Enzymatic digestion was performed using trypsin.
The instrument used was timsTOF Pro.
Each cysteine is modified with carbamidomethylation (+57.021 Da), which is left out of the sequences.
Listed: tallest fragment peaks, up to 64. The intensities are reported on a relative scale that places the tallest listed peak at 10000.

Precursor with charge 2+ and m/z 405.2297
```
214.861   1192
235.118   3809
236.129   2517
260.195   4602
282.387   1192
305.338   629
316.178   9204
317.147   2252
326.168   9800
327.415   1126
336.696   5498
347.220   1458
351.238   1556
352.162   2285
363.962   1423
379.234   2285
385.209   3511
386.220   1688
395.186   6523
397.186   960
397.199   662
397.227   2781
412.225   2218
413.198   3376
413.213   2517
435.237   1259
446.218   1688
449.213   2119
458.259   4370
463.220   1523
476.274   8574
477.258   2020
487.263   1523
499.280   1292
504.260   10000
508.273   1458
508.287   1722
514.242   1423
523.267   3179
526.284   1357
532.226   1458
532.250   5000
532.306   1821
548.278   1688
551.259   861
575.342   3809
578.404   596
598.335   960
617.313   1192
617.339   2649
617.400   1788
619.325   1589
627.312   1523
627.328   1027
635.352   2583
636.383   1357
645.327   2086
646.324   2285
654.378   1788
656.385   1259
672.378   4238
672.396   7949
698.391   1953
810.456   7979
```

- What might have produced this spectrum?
  HPVESLK, fairly high

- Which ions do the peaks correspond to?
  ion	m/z
int PVE	326.17
b3-18	316.18
y4	476.27
y6	672.40
y6^2+	336.70
b5-18	532.25
y2	260.20
y4-18	458.26
b2	235.12
y5	575.34
b6-18	645.33
y6-18	654.38
int PVESL	526.28

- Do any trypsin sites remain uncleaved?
  No missed sites.

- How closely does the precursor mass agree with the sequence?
  That is an error of +0.7 ppm, since the calculated m/z is 405.2294.

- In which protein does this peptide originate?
  Methyltransferase (CCNA_02339, A0A0H3C9K3), residues 68 to 74.